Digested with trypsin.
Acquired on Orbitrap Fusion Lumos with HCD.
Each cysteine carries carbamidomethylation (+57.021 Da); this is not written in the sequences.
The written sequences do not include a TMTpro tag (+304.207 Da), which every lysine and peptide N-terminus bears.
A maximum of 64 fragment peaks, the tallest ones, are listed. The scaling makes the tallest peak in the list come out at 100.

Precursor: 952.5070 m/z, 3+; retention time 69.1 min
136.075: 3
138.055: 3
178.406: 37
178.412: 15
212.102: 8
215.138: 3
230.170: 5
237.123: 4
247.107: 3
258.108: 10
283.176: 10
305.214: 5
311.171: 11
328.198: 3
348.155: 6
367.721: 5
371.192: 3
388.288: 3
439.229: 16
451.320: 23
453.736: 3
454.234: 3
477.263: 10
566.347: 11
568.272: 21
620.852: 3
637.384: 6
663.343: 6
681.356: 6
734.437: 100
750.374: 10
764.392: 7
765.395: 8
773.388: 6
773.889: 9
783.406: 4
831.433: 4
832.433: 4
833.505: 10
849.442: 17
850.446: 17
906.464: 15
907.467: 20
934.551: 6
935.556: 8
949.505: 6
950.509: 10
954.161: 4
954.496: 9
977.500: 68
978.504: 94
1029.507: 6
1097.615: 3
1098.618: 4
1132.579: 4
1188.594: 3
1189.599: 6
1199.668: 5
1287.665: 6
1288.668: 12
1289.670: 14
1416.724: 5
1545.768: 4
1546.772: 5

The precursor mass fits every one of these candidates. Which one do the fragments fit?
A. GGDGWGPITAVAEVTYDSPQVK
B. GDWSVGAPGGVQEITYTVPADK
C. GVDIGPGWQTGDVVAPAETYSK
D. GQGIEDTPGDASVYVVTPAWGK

Candidate B. Matching the b and y ions to the spectrum gives 1 for A, 16 for B, 2 for C and 1 for D.

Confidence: 99%
What each peak is: 136.075 imm Y, 212.102 internal-PGG, 215.138 internal-IT, 258.108 internal-QE, 305.214 intact tag, 311.171 internal-PGGV, 367.721 y(4)²⁺, 371.192 internal-QEI, 439.229 internal-PGGVQ, 451.320 y(1), 477.263 b(2), 566.347 y(2), 568.272 internal-PGGVQE, 637.384 y(3), 663.343 b(3), 734.437 y(4), 750.374 b(4), 831.433 b(5)-H2O, 832.433 b(5)-H2O iso1, 833.505 y(5), 849.442 b(5), 850.446 b(5) iso1, 906.464 b(6), 934.551 y(6), 949.505 a(7), 977.500 b(7), 1097.615 y(7), 1098.618 y(7) iso1, 1188.594 b(10), 1287.665 b(11)